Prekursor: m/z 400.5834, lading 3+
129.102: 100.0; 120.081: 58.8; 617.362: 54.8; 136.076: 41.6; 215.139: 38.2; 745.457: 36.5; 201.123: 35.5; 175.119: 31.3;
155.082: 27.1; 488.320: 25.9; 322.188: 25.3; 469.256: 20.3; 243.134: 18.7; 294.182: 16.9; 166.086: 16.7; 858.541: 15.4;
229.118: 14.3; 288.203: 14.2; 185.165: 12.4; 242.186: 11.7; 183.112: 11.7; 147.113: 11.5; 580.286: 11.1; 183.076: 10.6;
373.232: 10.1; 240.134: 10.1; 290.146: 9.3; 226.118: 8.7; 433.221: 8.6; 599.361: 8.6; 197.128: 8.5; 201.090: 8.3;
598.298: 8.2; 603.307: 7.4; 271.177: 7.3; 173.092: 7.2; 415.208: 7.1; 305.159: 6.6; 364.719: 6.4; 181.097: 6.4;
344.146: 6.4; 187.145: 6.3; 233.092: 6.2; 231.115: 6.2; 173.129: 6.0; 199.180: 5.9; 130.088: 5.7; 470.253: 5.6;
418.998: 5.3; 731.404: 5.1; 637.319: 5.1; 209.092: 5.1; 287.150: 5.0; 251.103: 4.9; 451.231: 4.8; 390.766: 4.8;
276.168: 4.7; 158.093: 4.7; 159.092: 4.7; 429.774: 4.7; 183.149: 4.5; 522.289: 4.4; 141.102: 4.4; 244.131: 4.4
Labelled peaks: {"175.119": "y1 +R", "288.203": "y2 +I", "488.320": "y4 +SI", "617.362": "y5 +E", "745.457": "y6 +K", "373.232": "y6 2+", "858.541": "y7 +L", "429.774": "y7 2+", "243.134": "b2 +LE", "158.093": "y1-NH3", "271.177": "y2-NH3", "364.719": "y6-NH3 2+", "215.139": "a2"}
Sequences that fit:
1. LEVLKESIIR [confident, 99%]
Modified residues: none | Theoretical neutral mass: 1198.7285 Da | Explained intensity: 29% | Bond coverage: 7 of 9 | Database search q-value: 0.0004 | Protein: 26S proteasome regulatory subunit RPN2 (AA0117_g11112, A0A177E5A1) | Specificity: one end was not made by the enzyme

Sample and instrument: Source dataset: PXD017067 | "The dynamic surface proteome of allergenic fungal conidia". Protein digestion was performed with trypsin. Spectrometer: Q Exactive.